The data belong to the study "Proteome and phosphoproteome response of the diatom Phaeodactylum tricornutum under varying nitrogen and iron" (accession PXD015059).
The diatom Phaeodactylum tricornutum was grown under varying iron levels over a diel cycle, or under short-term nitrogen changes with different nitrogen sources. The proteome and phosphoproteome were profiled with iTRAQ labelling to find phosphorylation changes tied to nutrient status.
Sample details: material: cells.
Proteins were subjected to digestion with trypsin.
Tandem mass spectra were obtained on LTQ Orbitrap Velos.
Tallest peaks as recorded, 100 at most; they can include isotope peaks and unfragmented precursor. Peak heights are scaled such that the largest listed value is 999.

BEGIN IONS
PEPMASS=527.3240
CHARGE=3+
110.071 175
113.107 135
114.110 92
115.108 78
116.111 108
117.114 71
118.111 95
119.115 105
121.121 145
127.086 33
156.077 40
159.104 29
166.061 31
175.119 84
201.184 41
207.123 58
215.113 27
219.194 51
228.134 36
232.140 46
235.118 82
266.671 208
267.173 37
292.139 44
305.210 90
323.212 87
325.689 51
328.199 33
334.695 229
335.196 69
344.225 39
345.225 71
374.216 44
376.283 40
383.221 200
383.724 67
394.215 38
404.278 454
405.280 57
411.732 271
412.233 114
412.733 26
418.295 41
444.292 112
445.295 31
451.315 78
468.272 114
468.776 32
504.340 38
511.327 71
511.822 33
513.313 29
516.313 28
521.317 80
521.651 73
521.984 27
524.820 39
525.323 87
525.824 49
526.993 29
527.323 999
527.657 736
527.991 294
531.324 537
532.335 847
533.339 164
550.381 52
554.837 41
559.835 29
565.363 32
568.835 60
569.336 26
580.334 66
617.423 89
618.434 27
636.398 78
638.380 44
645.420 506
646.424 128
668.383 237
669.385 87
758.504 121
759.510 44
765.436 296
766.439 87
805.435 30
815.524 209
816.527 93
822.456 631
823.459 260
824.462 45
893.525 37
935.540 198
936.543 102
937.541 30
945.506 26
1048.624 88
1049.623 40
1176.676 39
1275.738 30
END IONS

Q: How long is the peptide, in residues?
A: Residue count: 12.

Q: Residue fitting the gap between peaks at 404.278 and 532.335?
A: The difference is 128.057, which corresponds to glutamine (Q), residue mass 128.059.

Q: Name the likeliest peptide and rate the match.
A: (itraq8)-VQLLGPHSVLGR
Confidence: confident, 99%

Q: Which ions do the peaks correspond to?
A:
175.119: y1
232.140: y2
345.225: y3
444.292: y4
531.324: y5
668.383: y6
334.695: y6++
765.436: y7
383.221: y7++
822.456: y8
411.732: y8++
935.540: y9
468.272: y9++
1048.624: y10
524.820: y10++
1176.676: y11
404.278: b1
532.335: b2
645.420: b3
758.504: b4
815.524: b5
525.323: b7++
568.835: b8++
215.113: y2-NH3
328.199: y3-NH3
513.313: y5-H2O
325.689: y6-H2O++
374.216: y7-H2O++
805.435: y8-NH3
580.334: y11-NH3++
516.313: b7-H2O++
559.835: b8-H2O++
376.283: a1
504.340: a2
617.423: a3
521.317: precursor-H2O+++
527.323: precursor+++
207.123: int PH-CO
235.118: int PH
292.139: int GPH
110.071: Imm-H
305.210: intact tag
113.107: reporter ion
114.110: reporter ion
115.108: reporter ion
116.111: reporter ion
117.114: reporter ion
118.111: reporter ion
119.115: reporter ion
121.121: reporter ion
335.196: y6++ isotope
383.724: y7++ isotope
405.280: b1 isotope
412.233: y8++ isotope
412.733: y8++ 2nd isotope
445.295: y4 isotope
468.776: y9++ isotope
521.651: precursor-H2O+++ isotope
521.984: precursor-H2O+++ 2nd isotope
525.824: b7++ isotope
527.657: precursor+++ isotope
527.991: precursor+++ 2nd isotope
533.339: b2 isotope
569.336: b8++ isotope
646.424: b3 isotope
669.385: y6 isotope
759.510: b4 isotope
766.439: y7 isotope
816.527: b5 isotope
823.459: y8 isotope
824.462: y8 2nd isotope
936.543: y9 isotope
937.541: y9 2nd isotope
1049.623: y10 isotope

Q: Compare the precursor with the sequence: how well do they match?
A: Referenced to the computed m/z of 527.3244, the error is -0.7 ppm.

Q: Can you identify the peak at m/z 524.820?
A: m/z 524.820 is y10++: the last 10 residues (LLGPHSVLGR), charge 2+.

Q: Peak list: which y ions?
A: y1, y2, y3, y4, y5, y6, y7, y8, y9, y10 and y11.